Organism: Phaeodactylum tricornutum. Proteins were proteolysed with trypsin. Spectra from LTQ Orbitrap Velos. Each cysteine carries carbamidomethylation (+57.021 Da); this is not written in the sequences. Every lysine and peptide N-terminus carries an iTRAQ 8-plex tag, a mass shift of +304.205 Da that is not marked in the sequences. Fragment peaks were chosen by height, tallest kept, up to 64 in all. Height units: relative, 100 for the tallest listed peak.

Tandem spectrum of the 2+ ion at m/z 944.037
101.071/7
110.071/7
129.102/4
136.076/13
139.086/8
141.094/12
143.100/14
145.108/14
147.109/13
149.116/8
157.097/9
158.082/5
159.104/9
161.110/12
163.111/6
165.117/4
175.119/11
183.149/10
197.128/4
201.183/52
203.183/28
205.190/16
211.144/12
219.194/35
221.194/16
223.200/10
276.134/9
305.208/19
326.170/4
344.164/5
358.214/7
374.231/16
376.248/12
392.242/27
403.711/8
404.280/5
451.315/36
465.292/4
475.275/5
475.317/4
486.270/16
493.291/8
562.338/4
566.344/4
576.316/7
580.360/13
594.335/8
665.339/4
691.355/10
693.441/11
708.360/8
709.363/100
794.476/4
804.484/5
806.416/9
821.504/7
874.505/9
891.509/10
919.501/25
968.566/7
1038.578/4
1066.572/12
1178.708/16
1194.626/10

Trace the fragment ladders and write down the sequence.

For the precursor at m/z 944.037 in charge state 2+, the neutral mass is 1886.059 Da.

From a start of water plus a proton (19.018), the y ions read from the C-terminal end:
y1 451.315: +432.297 = K(+304.21)
y2 580.360: +129.045 = E
y3 693.441: +113.081 = L/I
y4 821.504: +128.063 = Q
y5 968.566: +147.062 = F
y7 1178.708: +210.142 = a gap that may be L/I + P (this step gives no order)
Taking the last y ion from MH+ leaves 708.36 = an unresolved gap

b series, N-terminal end first, starting from the mass of a proton (1.007):
b1 392.242: +391.235 = S with the terminal +304.21
b2 493.291: +101.049 = T
b3 594.335: +101.044 = T
b4 709.363: +115.028 = D
b5 806.416: +97.053 = P
b6 919.501: +113.085 = L/I
b7 1066.572: +147.071 = F
b8 1194.626: +128.054 = Q
Spacing between the final b ion and MH+ minus water: 674.43 = an unresolved gap

Result: STTDPLFQIEK, 1886.061 Da (calculated). Note that the steps do not separate L from I.

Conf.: high, 99%
Labelled peaks: {"101.07": "Q immonium", "326.17": "internal DPL", "358.21": "internal PLF", "392.24": "b1", "451.32": "y1", "465.29": "a2", "475.28": "b2-H2O", "486.27": "internal PLFQ", "493.29": "b2", "566.34": "a3", "580.36": "y2", "594.34": "b3", "691.36": "b4-H2O", "693.44": "y3", "709.36": "b4", "804.48": "y4-NH3", "806.42": "b5", "821.50": "y4", "891.51": "a6", "919.50": "b6", "968.57": "y5", "1038.58": "a7", "1066.57": "b7", "1178.71": "y7", "1194.63": "b8"}